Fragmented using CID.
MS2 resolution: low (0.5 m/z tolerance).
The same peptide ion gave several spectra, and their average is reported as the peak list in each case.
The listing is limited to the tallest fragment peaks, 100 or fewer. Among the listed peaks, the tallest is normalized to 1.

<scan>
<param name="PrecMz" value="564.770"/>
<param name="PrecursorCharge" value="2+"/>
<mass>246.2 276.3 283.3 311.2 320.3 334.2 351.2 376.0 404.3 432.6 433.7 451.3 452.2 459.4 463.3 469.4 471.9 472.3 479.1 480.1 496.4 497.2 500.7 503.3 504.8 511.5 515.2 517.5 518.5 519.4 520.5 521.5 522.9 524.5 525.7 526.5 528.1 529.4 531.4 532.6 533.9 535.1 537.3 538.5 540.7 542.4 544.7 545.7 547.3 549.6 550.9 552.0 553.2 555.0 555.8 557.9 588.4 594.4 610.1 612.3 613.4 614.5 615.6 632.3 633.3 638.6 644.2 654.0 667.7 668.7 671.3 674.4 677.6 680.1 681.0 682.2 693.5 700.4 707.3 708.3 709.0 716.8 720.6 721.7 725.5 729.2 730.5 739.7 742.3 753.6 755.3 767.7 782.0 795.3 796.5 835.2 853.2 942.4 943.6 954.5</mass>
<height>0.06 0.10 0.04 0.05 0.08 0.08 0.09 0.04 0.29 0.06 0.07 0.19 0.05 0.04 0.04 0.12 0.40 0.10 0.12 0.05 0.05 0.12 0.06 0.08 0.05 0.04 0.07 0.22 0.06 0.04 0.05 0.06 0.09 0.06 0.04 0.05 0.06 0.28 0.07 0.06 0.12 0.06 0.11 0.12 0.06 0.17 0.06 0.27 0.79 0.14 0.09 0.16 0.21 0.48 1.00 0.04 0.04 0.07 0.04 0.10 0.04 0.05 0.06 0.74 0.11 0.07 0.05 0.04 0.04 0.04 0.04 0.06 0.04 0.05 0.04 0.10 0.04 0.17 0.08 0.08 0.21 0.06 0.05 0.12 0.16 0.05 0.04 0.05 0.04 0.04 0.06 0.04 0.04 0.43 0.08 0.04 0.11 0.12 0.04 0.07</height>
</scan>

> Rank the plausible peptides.
ADFYDIQTR [0.99]

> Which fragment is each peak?
precursor-H2O^2+ 555.8; y5 632.3; y6 795.3; y7^2+ 471.9; y3 404.3; y8^2+ 529.4; y4 517.5; b6 725.5; y7 942.4; b4 497.2; b4-H2O 479.1; b7 853.2; y5 isotope 633.3; y2 276.3; b5 612.3; b3 334.2; b6-H2O 707.3; b8 954.5; y4 isotope 518.5; b4-H2O isotope 480.1; b5 isotope 613.4; y7 isotope 943.6

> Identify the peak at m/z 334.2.
The ion observed at m/z 334.2 is b3. It represents the first 3 residues (ADF), charge 1+.